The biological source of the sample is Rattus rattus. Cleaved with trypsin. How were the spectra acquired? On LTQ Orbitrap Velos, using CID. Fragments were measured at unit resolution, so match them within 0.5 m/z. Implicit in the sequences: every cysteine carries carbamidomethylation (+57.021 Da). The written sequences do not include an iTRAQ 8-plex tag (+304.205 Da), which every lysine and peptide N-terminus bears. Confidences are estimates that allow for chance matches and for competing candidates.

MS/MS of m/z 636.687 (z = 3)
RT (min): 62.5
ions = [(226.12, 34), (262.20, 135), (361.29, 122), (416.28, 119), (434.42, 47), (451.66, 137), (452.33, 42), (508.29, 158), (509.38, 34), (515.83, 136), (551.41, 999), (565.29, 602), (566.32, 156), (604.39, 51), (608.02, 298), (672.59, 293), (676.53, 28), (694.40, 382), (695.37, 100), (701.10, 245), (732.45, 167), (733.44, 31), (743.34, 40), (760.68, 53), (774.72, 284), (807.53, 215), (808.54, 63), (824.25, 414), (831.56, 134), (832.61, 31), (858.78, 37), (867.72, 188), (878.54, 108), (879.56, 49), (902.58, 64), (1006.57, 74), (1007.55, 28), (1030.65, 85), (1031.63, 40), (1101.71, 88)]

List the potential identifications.
EGLQVAQALEGFVSR (high)

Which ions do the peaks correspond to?
y2	262.20
y3	361.29
b5++	416.28
b1	434.42
y4	508.29
y4 13C	509.38
b7++	515.83
b8++	551.41
y5	565.29
y5 13C	566.32
b3	604.39
b9++	608.02
b10++	672.59
y6-H2O	676.53
y6	694.40
y6 13C	695.37
b11++	701.10
b4	732.45
b4 13C	733.44
b12++	774.72
y7	807.53
y7 13C	808.54
b13++	824.25
b5	831.56
b5 13C	832.61
b14++	867.72
y8	878.54
y8 13C	879.56
b6	902.58
y9	1006.57
y9 13C	1007.55
b7	1030.65
b7 13C	1031.63
b8	1101.71

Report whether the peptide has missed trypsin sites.
Count: 0.

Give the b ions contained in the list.
b1, b3, b4, b5, b6, b7, b8, b9, b10, b11, b12, b13 and b14.

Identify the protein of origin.
DNA-directed RNA polymerase (Polrmt, A6K8X9, Rattus norvegicus), residues 942 to 956 (not unique: other genes encoding it, 1).

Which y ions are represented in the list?
y2, y3, y4, y5, y6, y7, y8 and y9.